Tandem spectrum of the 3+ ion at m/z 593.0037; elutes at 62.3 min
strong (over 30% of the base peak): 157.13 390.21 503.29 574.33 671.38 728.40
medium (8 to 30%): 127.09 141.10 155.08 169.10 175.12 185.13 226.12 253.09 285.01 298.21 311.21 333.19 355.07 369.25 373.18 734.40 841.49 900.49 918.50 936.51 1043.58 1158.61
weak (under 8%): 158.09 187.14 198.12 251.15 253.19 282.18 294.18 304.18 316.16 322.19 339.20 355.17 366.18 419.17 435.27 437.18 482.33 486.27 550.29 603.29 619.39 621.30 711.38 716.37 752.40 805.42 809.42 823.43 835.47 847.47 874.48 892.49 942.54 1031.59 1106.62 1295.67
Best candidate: AIIAIHDTTIGPALGGTR
How sure: 0.70
Lower-ranked matches: AIIAIHDTTLGPALGGTR [0.30]
I/L variants: identical fragment masses.
Neutral mass: 1775.989 Da
Identified fragments under the best match: 175.12 -> y1, 333.19 -> y3, 390.21 -> y4, 503.29 -> y5, 574.33 -> y6, 671.38 -> y7, 728.40 -> y8, 841.49 -> y9, 942.54 -> y10, 1043.58 -> y11, 1158.61 -> y12, 1295.67 -> y13, 185.13 -> b2, 298.21 -> b3, 369.25 -> b4, 482.33 -> b5, 619.39 -> b6, 835.47 -> b8, 936.51 -> b9, 1106.62 -> b11, 158.09 -> y1-NH3, 316.16 -> y3-NH3, 373.18 -> y4-NH3, 486.27 -> y5-NH3, 711.38 -> y8-NH3, 918.50 -> b9-H2O, 1031.59 -> b10-H2O, 157.13 -> a2, 127.09 -> GP-CO internal, 141.10 -> PA-CO internal, 155.08 -> GP internal, 169.10 -> PA internal, 226.12 -> GPA internal, 251.15 -> IH internal, 253.09 -> HD internal, 282.18 -> PAL internal, 322.19 -> AIH internal, 339.20 -> IGPA internal, 366.18 -> IHD internal, 435.27 -> IAIH internal

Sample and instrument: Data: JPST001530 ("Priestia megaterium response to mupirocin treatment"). The sample analysed here came from Priestia megaterium NBRC 15308 = ATCC 14581. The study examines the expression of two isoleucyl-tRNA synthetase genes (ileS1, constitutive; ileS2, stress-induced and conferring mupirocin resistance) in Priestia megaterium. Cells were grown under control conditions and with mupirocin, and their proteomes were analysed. Conditions of this sample: strain: NBRC 15308 (ATCC 14581). Enzyme used for proteolysis: trypsin. Data acquired on Q Exactive.